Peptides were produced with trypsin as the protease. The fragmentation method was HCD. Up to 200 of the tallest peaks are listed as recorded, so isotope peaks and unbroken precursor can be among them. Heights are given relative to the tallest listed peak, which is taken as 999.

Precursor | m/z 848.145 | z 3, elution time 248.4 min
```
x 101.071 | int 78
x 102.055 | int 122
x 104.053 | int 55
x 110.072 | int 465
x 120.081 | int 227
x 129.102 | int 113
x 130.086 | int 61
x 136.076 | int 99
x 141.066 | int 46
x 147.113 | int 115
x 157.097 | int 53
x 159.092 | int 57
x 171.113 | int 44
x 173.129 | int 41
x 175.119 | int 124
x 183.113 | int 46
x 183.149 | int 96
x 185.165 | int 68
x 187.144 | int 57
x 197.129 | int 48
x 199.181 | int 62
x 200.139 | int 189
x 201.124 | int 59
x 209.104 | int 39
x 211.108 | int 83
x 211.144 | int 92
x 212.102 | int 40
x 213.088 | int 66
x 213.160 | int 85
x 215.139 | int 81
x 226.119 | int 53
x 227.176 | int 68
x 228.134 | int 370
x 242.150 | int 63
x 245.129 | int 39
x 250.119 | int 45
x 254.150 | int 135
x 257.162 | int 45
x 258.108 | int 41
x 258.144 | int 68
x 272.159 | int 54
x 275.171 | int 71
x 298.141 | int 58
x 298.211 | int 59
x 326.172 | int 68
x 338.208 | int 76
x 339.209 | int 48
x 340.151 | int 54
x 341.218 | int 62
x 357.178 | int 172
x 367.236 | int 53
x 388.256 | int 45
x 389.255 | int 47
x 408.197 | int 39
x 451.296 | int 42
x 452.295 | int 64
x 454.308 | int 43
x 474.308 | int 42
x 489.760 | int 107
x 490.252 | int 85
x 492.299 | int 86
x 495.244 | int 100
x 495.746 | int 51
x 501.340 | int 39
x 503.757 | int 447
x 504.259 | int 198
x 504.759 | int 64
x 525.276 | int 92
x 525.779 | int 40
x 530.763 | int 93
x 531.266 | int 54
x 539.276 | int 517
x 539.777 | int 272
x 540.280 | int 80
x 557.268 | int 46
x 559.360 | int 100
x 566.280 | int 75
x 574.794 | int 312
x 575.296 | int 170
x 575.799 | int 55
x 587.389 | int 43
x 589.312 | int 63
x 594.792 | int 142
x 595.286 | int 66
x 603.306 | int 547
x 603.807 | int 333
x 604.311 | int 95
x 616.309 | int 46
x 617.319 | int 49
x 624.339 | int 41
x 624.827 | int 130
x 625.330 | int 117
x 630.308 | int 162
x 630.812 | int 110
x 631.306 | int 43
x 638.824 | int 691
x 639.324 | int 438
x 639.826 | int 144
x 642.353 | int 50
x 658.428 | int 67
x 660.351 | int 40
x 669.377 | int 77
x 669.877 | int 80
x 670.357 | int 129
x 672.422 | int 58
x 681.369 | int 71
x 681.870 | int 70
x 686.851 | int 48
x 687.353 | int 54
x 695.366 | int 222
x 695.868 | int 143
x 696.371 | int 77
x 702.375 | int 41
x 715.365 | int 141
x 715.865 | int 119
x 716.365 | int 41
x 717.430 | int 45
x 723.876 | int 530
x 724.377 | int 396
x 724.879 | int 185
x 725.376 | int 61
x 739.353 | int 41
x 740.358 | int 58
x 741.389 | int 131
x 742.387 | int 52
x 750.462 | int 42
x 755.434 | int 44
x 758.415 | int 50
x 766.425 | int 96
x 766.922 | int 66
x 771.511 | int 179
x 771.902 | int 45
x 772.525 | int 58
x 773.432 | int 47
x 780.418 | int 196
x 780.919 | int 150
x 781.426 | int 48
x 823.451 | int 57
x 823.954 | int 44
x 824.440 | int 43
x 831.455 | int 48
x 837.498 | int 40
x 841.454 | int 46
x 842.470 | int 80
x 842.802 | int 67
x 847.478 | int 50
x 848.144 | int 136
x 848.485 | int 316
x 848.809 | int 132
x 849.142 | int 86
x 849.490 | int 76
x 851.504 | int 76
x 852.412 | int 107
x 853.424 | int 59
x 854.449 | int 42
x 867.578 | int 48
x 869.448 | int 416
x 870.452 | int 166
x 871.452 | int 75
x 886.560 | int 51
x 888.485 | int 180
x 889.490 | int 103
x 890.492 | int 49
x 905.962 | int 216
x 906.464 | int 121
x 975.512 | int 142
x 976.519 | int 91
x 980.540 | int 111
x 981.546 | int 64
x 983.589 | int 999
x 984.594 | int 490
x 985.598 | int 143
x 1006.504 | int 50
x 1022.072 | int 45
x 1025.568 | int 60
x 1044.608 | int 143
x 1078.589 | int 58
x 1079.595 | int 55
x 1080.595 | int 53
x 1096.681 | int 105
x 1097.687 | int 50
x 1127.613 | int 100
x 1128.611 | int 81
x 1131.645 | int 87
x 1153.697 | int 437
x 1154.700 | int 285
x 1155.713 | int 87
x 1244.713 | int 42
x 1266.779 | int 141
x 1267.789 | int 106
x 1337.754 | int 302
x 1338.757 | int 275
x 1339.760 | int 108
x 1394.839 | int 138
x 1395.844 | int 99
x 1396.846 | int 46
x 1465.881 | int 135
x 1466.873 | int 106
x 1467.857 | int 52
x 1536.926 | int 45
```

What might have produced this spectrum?
[Carbamyl]-RDELLAQHAAGALGLPDLVAVLTR - very strong, 99%

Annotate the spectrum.
y1 +R	175.119
y3 +LT	389.255
y5 +AV	559.360
y6 +V	658.428
y7 +L	771.511
y9 +PD	983.589
y9++	492.299
y10 +L	1096.681
y11 +G	1153.697
y12 +L	1266.779
y14 +GA	1394.839
y15 +A	1465.881
y16 +A	1536.926
b4	557.268
b5 +L	670.357
b6 +A	741.389
b7 +Q	869.448
b8 +H	1006.504
b8++	503.757
b9++ +A	539.276
b10++ +A	574.794
b11++ +G	603.306
b12++ +A	638.824
b13++ +L	695.366
b14++ +G	723.876
b15++ +L	780.418
b8-NH3++	495.244
b9-NH3++	530.763
b10-NH3++	566.280
b11-NH3++	594.792
b12-NH3++	630.308
b13-NH3++	686.851
b14-NH3++	715.365
b15-NH3++	771.902
a5	642.353
a7	841.454
p-NH3+++	842.470
p+++	848.144
int LG	171.113
int LP-CO	183.149
int LV-CO	185.165
int LT-CO	187.144
int LT-H2O	197.129
int LL-CO	199.181
int HA	209.104
int LP	211.144
int PD	213.088
int LV	213.160
int LT	215.139
int LL	227.176
int GAL	242.150
int LLA	298.211
int LPD	326.172
int AQHA	408.197
immonium Q	101.071
immonium E	102.055
immonium H	110.072
b8-NH3++ isotope	495.746
b8++ isotope	504.259
b8++ 2nd isotope	504.759
b9-NH3++ isotope	531.266
b9++ isotope	539.777
b9++ 2nd isotope	540.280
b10++ isotope	575.296
b10++ 2nd isotope	575.799
b11++ isotope	603.807
b11++ 2nd isotope	604.311
b12-NH3++ isotope	630.812
b12++ isotope	639.324
b12++ 2nd isotope	639.826
b13-NH3++ isotope	687.353
b13++ isotope	695.868
b13++ 2nd isotope	696.371
b14-NH3++ isotope	715.865
b14-NH3++ 2nd isotope	716.365
b14++ isotope	724.377
b14++ 2nd isotope	724.879
b14++ 3rd isotope	725.376
b6 isotope	742.387
b15++ isotope	780.919
b15++ 2nd isotope	781.426
p-NH3+++ isotope	842.802
p+++ isotope	848.485
b7 isotope	870.452
b7 2nd isotope	871.452
y9 isotope	984.594
y9 2nd isotope	985.598
y10 isotope	1097.687
y11 isotope	1154.700
y11 2nd isotope	1155.713
y12 isotope	1267.789
y14 isotope	1395.844
y14 2nd isotope	1396.846
y15 isotope	1466.873

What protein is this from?
Epiplakin (EPPK1, P58107), residues 2673 to 2696.

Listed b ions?
b4, b5, b6, b7, b8, b9, b10, b11, b12, b13, b14 and b15.